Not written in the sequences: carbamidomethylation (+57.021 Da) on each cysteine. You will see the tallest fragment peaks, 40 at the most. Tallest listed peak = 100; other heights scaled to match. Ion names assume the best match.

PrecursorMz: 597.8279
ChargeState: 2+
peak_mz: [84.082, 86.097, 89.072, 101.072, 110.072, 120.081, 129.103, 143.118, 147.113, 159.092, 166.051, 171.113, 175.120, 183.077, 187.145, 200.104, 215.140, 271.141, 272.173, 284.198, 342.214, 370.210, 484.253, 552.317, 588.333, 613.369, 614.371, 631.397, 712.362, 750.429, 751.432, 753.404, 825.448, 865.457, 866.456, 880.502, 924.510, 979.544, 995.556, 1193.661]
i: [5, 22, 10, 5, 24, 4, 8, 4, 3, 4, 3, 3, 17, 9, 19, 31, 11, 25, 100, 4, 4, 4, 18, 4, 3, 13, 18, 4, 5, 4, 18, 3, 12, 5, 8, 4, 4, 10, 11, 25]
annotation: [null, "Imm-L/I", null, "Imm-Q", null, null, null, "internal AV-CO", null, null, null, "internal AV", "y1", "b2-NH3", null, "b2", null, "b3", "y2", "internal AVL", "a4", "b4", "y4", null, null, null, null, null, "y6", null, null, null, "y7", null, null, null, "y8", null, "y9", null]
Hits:
1. AQAVLIDPDPR (very high, 99%)
Mods: none; Molecular formula: C52H87N15O17; Calculated mass: 1193.6404 Da; Precursor error: +0.7 ppm; Intensity explained: 57%; Bonds covered: 7 of 10; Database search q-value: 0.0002; Protein: Pentachlorophenol 4-monooxygenase (pcpB4, A0ABY3YST9); Species: Streptomyces rimosus; Observed mass: 1193.641 Da; Residues the ladder does not order: A1-Q2, I6-D7, P8-D9

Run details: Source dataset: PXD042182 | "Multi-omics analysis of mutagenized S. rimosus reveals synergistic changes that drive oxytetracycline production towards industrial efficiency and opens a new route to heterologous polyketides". In terms of species, the sample is from Streptomyces rimosus subsp. rimosus. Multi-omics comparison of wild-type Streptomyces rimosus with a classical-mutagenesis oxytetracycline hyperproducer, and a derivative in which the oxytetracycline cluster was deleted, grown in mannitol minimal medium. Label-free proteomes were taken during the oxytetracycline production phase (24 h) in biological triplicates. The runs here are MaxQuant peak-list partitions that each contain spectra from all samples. Sample details: material: cells. Protease used: trypsin. The data come from Q Exactive HF. Where isotope peaks gave a fragment's charge, it was converted to its singly charged m/z.